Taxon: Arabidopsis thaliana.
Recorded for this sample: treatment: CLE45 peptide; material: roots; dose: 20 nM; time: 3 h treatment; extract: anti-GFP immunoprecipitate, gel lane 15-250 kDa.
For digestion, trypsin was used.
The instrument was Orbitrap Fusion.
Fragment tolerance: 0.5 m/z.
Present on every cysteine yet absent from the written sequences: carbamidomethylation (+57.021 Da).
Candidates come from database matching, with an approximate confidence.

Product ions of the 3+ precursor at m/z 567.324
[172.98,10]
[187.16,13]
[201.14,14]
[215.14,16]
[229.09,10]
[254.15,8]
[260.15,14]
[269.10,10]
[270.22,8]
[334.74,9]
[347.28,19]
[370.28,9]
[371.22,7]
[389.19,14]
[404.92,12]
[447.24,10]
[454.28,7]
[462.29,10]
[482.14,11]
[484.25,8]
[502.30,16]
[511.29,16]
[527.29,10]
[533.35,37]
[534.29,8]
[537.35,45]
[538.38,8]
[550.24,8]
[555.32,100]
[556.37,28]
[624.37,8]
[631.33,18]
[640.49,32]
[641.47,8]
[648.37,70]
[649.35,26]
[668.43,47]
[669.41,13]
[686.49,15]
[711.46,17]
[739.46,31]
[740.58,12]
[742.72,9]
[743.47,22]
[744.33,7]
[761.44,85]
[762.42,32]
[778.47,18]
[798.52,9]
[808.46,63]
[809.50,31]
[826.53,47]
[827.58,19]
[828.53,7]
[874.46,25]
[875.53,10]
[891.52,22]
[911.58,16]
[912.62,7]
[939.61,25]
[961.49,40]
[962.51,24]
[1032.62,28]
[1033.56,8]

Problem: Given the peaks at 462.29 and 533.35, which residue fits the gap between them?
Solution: The residue mass of alanine (A) is 71.04, which matches the gap of 71.06.

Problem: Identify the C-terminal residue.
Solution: K, lysine.

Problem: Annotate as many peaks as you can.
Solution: 260.15 = y2 | 334.74 = b6++ | 347.28 = y3 | 370.28 = b7++ | 404.92 = b8-H2O++ | 454.28 = b4 | 462.29 = y4 | 527.29 = b10++ or a5 | 533.35 = y5 | 534.29 = y5 iso1 | 537.35 = b5-H2O | 555.32 = b5 | 556.37 = b5 iso1 | 631.33 = y6-NH3 | 640.49 = a6 | 648.37 = y6 | 649.35 = y6 iso1 | 668.43 = b6 | 669.41 = b6 iso1 | 711.46 = a7 | 739.46 = b7 | 740.58 = b7 iso1 | 743.47 = y7-H2O | 744.33 = y7-H2O iso1 | 761.44 = y7 | 762.42 = y7 iso1 | 808.46 = b8-H2O | 809.50 = b8-H2O iso1 | 826.53 = b8 | 827.58 = b8 iso1 | 874.46 = y8 | 875.53 = y8 iso1 | 939.61 = b9 | 961.49 = y9 | 962.51 = y9 iso1 | 1032.62 = y10 | 1033.56 = y10 iso1

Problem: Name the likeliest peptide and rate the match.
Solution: RLPSTIASLLDADSLK
Estimated probability: 99%

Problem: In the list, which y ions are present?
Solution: y2, y3, y4, y5, y6, y7, y8, y9 and y10.

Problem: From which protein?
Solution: DNA topoisomerase (At4g31210, F4JRX3), residues 836 to 851 (shared; other genes: 4).

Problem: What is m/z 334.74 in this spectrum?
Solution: The ion b6++ accounts for m/z 334.74: the first 6 residues (RLPSTI), charge 2+.

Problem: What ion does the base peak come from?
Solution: Identity of m/z 555.32: b5 - the first 5 residues (RLPST), charge 1+.